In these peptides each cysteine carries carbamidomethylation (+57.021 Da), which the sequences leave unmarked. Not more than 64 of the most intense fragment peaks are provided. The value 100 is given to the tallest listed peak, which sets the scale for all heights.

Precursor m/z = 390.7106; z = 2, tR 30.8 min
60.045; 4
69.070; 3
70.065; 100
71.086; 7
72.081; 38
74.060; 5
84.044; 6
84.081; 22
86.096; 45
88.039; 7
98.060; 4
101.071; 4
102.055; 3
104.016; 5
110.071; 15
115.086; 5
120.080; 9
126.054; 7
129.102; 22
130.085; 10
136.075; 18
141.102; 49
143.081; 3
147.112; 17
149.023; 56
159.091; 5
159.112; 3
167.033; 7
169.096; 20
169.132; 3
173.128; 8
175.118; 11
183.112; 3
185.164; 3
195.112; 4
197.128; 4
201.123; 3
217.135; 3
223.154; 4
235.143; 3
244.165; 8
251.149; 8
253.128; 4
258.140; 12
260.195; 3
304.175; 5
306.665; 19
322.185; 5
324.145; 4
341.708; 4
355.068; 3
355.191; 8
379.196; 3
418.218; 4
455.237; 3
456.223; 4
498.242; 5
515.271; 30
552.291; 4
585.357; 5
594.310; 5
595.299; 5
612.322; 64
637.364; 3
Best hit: APPPGWR (0.99)
Modifications: none
Formula: C37H53N11O8
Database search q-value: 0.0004
Measured neutral mass: 779.407 Da
Residues whose order the peaks leave open: G5-W6
Ion assignments:
70.065	imm. P
141.102	a2
159.091	imm. W
169.096	b2
175.118	y1
195.112	internal-PP
258.140	y4 2+
306.665	y5 2+
355.191	y6 2+
418.218	y3
498.242	y4-NH3
515.271	y4
595.299	y5-NH3
612.322	y5

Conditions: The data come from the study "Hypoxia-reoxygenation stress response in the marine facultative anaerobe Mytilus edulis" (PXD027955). The sample is from Mytilus edulis. Sample conditions: material: digestive gland mitochondria; extract: phosphoprotein enrichment; treatment: hypoxia-reoxygenation (10 min anoxia, 15 min reoxygenation). The peptides come from proteins digested with trypsin. Instrument used: Q Exactive.